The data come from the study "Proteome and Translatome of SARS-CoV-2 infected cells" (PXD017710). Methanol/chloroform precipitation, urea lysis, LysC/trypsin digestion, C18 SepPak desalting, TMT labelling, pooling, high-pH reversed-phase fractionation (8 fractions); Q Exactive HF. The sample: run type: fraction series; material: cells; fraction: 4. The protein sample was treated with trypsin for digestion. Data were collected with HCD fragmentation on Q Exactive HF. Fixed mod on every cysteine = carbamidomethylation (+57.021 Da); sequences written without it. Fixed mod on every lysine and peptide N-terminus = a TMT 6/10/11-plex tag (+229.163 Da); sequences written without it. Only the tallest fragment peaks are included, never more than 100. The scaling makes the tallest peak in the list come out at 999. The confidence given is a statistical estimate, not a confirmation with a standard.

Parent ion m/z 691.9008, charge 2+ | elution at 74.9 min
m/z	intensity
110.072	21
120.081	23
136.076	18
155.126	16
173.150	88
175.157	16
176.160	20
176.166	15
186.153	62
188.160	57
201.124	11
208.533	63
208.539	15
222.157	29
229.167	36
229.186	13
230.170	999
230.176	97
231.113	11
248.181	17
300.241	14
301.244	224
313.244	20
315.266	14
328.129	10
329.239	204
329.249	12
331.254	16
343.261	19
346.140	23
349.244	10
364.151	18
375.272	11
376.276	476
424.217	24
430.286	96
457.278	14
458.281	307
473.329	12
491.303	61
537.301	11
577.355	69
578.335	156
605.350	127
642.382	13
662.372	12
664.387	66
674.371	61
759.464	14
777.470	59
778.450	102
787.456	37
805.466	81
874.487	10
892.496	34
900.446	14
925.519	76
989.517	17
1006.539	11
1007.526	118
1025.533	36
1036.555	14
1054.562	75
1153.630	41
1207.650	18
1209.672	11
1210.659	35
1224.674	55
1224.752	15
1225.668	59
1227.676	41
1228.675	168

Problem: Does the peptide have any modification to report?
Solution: No reportable modification.

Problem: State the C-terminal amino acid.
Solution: Lysine [K].

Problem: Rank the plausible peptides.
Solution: VEFSISDK (99%)

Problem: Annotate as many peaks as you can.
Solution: immonium F 120.081, SI internal 201.124, intact tag 230.170, a1 301.244, b1 329.239, EFS-H2O internal 346.140, EFS internal 364.151, y1 376.276, a2 430.286, b2 458.281, y2 491.303, a3 577.355, y3 578.335, b3 605.350, b4-H2O 674.371, a5 777.470, y5 778.450, b5-H2O 787.456, b5 805.466, b6-H2O 874.487, b6 892.496, y6 925.519, b7-H2O 989.517, b7 1007.526, y7-H2O 1036.555, y7 1054.562

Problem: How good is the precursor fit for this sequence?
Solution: Referenced to the computed m/z of 691.9002, the error is +0.8 ppm.